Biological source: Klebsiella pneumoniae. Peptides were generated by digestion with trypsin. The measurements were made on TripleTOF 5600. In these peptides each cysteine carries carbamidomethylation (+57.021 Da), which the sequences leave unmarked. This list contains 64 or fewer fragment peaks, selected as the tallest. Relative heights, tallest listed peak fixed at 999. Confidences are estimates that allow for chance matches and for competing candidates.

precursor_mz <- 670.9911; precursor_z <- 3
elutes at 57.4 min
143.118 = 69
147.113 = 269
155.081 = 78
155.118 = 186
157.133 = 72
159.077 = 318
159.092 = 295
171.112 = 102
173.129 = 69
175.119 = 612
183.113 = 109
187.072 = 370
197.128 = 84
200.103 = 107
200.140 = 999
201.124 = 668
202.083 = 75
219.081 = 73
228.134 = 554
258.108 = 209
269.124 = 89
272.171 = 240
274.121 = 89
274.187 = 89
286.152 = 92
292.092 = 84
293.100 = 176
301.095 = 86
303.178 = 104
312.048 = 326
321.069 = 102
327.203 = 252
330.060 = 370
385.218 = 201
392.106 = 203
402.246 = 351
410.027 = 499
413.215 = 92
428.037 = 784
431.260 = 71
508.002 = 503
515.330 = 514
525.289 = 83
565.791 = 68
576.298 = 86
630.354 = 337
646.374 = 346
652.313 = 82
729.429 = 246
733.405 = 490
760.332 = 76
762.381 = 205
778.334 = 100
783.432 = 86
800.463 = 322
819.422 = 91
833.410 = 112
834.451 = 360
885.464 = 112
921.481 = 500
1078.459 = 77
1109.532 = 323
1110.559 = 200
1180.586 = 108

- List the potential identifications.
  NIVLCCAAGMSTSMLVQR
Match probability: 99%
Competing matches: -

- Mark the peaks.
    175.119 y1
  200.103 AAG internal
  200.140 a2
  228.134 b2
  286.152 y2-NH3
  303.178 y2
  327.203 b3
  385.218 y3-NH3
  392.106 CCA internal
  402.246 y3
  515.330 y4
  646.374 y5
  733.405 y6
  834.451 y7
  921.481 y8
  1180.586 y11

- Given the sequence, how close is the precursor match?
  Using the theoretical m/z of 670.9912, one obtains an error of -0.2 ppm.

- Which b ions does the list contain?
  b2 and b3.